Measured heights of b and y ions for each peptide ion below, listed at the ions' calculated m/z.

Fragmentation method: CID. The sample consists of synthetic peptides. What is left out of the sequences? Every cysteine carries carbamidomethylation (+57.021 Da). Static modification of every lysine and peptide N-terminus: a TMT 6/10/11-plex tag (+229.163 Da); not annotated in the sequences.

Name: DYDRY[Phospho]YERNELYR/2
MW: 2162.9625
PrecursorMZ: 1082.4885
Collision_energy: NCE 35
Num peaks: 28
338.182 2 y2
345.197 7 b1
451.266 4 y3
571.783 2 y8^2+
580.309 3 y4
593.244 3 b6^2+
623.287 39 b3
693.298 5 y9^2+
694.352 7 y5
771.348 26 y10^2+
779.389 3 b4
792.838 5 b9^2+
828.862 4 y11^2+
850.453 12 y6
910.394 100 y12^2+
913.901 5 b11^2+
995.433 39 b12^2+
1022.418 13 b5
1142.559 2 y8
1185.482 4 b6
1314.524 10 b7
1385.589 4 y9
1470.625 2 b8
1541.690 9 y10
1584.668 1 b9
1713.711 3 b10
1819.780 4 y12
1989.858 5 b12

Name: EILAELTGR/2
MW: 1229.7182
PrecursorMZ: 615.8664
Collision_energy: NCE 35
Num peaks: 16
175.119 2 y1
232.140 3 y2
333.188 4 y3
359.213 43 b1
446.272 82 y4
472.297 35 b2
575.315 9 y5
585.381 41 b3
646.352 23 y6
656.418 29 b4
759.436 35 y7
785.461 100 b5
872.520 48 y8
898.545 34 b6
999.592 14 b7
1056.614 8 b8

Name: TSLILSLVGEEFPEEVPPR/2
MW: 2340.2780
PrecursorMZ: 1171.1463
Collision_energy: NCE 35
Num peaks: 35
331.218 2 b1
369.224 17 y3
418.250 15 b2
468.293 18 y4
531.334 42 b3
597.336 9 y5
643.307 2 y11^2+
644.418 58 b4
726.378 1 y6
749.383 2 y13^2+
757.502 55 b5
823.431 44 y7
844.534 41 b6
849.441 3 y15^2+
957.618 27 b7
962.525 2 y17^2+
970.499 42 y8
1006.041 2 y18^2+
1056.687 70 b8
1099.542 31 y9
1113.708 17 b9
1228.584 16 y10
1242.751 21 b10
1285.606 100 y11
1371.793 28 b11
1384.674 51 y12
1497.758 23 y13
1518.862 26 b12
1584.790 49 y14
1697.875 30 y15
1744.957 3 b14
1810.958 12 y16
1874.000 8 b15
1924.043 4 y17
1973.068 21 b16

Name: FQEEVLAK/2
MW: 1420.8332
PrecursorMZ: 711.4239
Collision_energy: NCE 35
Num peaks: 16
376.276 78 y1
377.239 58 b1
394.758 5 y5^2+
447.313 79 y2
505.297 52 b2
523.308 4 y7^2+
560.397 100 y3
634.340 90 b3
659.465 70 y4
763.382 94 b4
788.508 76 y5
862.451 88 b5
917.551 44 y6
975.535 74 b6
1045.609 53 y7
1046.572 79 b7

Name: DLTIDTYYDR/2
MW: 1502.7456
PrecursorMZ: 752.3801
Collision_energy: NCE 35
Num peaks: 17
345.197 17 b1
453.209 1 y3
458.281 8 b2
473.219 4 y7^2+
559.329 13 b3
616.273 3 y4
672.413 10 b4
717.320 100 y5
787.440 94 b5
832.347 7 y6
888.488 9 b6
945.431 6 y7
1046.479 12 y8
1051.551 8 b7
1159.563 14 y9
1214.614 4 b8
1329.641 23 b9

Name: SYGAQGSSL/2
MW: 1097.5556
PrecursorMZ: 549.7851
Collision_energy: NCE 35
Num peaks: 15
219.134 44 y2
306.166 6 y3
317.202 6 b1
363.187 22 y4
480.266 9 b2
491.246 41 y5
537.287 9 b3
562.283 3 y6
608.324 44 b4
619.305 6 y7
736.383 69 b5
782.368 6 y8
793.404 28 b6
880.436 100 b7
967.468 6 b8

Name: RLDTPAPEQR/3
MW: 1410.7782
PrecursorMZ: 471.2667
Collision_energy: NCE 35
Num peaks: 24
175.119 2 y1
193.639 2 b1^2+
250.181 1 b2^2+
265.140 2 y4^2+
303.178 28 y2
307.695 100 b3^2+
349.185 3 y6^2+
358.219 11 b4^2+
386.271 2 b1
406.745 1 b5^2+
432.220 1 y3
442.264 12 b6^2+
457.222 30 y8^2+
490.790 3 b7^2+
499.355 2 b2
513.764 1 y9^2+
529.273 8 y4
555.311 36 b8^2+
600.310 2 y5
614.382 3 b3
619.341 8 b9^2+
697.363 13 y6
798.410 20 y7
883.520 1 b6

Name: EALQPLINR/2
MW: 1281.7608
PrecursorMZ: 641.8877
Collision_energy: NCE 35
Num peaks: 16
289.162 3 y2
359.213 33 b1
402.246 8 y3
427.266 1 y7^2+
430.250 32 b2
515.330 7 y4
543.334 43 b3
612.383 60 y5
671.393 100 b4
740.441 20 y6
768.445 2 b5
853.525 28 y7
881.529 31 b6
924.562 48 y8
994.613 19 b7
1108.656 17 b8

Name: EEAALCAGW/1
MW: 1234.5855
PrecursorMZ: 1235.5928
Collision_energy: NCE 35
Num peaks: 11
359.213 4 b1
488.255 36 b2
493.186 1 y4
559.292 43 b3
630.330 86 b4
743.414 93 b5
748.345 1 y7
877.387 2 y8
903.444 95 b6
974.481 94 b7
1031.503 100 b8

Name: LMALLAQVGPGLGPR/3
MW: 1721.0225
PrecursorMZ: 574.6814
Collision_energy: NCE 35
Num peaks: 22
272.172 3 y2
298.679 6 y6^2+
329.193 18 y3
343.254 1 b1
376.724 11 y8^2+
440.754 6 y9^2+
442.277 4 y4
476.272 4 y10^2+
499.299 1 y5
532.814 3 y11^2+
545.332 3 b3
596.352 33 y6
653.373 100 y7
658.416 7 b4
690.395 1 y14^2+
752.441 18 y8
771.500 17 b5
842.537 7 b6
880.500 6 y9
970.596 8 b7
1069.664 1 b8
1126.686 3 b9

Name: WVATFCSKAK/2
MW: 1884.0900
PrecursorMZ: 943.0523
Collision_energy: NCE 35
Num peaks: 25
376.276 28 y1
416.250 54 b1
447.313 20 y2
515.318 56 b2
526.320 4 y5^2+
586.355 44 b3
599.855 5 y6^2+
650.378 20 y7^2+
685.897 14 y8^2+
687.403 33 b4
719.899 17 b8^2+
735.431 35 y9^2+
755.418 19 b9^2+
804.571 16 y3
834.471 24 b5
891.603 26 y4
994.502 16 b6
1051.633 51 y5
1081.534 6 b7
1198.702 52 y6
1299.750 63 y7
1370.787 100 y8
1438.792 15 b8
1469.855 62 y9
1509.829 28 b9

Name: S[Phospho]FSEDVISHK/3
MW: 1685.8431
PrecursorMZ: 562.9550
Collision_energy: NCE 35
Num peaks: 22
188.642 2 y1^2+
257.171 43 y2^2+
300.687 59 y3^2+
357.229 29 y4^2+
376.276 85 y1
397.169 13 b1
406.763 65 y5^2+
464.277 22 y6^2+
513.335 90 y2
528.798 7 y7^2+
544.237 46 b2
572.314 6 y8^2+
600.367 100 y3
631.269 5 b3
645.848 20 y9^2+
656.295 12 b9^2+
713.451 19 y4
760.312 7 b4
812.519 1 y5
875.339 65 b5
974.407 49 b6
1087.491 15 b7

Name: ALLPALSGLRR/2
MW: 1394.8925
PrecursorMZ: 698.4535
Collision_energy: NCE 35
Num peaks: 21
301.207 19 b1
331.220 1 y2
386.743 8 y7^2+
414.291 47 b2
435.269 3 y8^2+
491.811 1 y9^2+
501.326 3 y4
527.375 66 b3
548.353 1 y10^2+
588.358 4 y5
611.398 68 b10^2+
624.428 4 b4
772.479 1 y7
808.549 12 b6
869.532 39 y8
895.581 5 b7
952.603 5 b8
982.616 9 y9
1065.687 8 b9
1095.700 4 y10
1221.788 100 b10

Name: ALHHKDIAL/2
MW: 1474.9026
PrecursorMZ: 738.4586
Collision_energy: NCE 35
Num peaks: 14
301.207 6 b1
414.291 8 b2
523.337 13 b5^2+
531.817 6 y7^2+
551.350 12 b3
580.851 100 b6^2+
588.359 3 y8^2+
637.393 41 b7^2+
672.911 52 b8^2+
688.409 6 b4
788.508 9 y5
925.567 19 y6
1062.626 14 y7
1175.710 5 y8